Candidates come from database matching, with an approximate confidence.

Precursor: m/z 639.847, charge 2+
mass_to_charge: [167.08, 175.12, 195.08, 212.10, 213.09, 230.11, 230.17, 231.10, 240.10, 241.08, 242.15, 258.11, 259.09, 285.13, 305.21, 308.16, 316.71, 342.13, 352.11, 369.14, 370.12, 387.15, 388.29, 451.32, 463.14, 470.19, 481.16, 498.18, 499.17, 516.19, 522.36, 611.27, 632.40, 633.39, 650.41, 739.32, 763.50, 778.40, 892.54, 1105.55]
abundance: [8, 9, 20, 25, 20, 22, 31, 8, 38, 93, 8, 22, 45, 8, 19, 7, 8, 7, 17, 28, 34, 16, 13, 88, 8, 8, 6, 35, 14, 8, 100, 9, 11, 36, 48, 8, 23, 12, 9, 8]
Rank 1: QEEELQAK[TMTpro]
ID confidence: 99%
Modifications: a TMTpro tag on K8
Chemical formula: C48[13C]7H92N12[15N]2O20
Calculated monoisotopic mass: 1277.6788 Da
Matched intensity: 77%
Bond coverage: 6 of 7
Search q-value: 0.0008
Protein: Myosin-10 (Myh10, Q61879)
Location: 850-857
Species: Mus musculus
Order taken from the database: Q1-E2
Fragment annotation: {"a(2)": 230.11, "EE-CO internal": 231.10, "b(2)-H2O": 240.10, "b(2)-NH3": 241.08, "LQ internal": 242.15, "b(2)": 258.11, "EE internal": 259.09, "cleaved tag": 305.21, "b(3)-H2O": 369.14, "b(3)-NH3": 370.12, "b(3)": 387.15, "y(1)": 451.32, "b(4)-H2O": 498.18, "b(4)-NH3": 499.17, "b(4)": 516.19, "y(2)": 522.36, "b(5)-H2O": 611.27, "y(3)-H2O": 632.40, "y(3)-NH3": 633.39, "y(3)": 650.41, "b(6)-H2O": 739.32, "y(4)": 763.50, "y(5)": 892.54}

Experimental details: The specimen is from Mus musculus. Sample details: material: chondrocytes; extract: total protein (unenriched); fraction: 03. Enzymatic digestion was performed using trypsin. The experiment used Orbitrap Fusion Lumos as its mass spectrometer.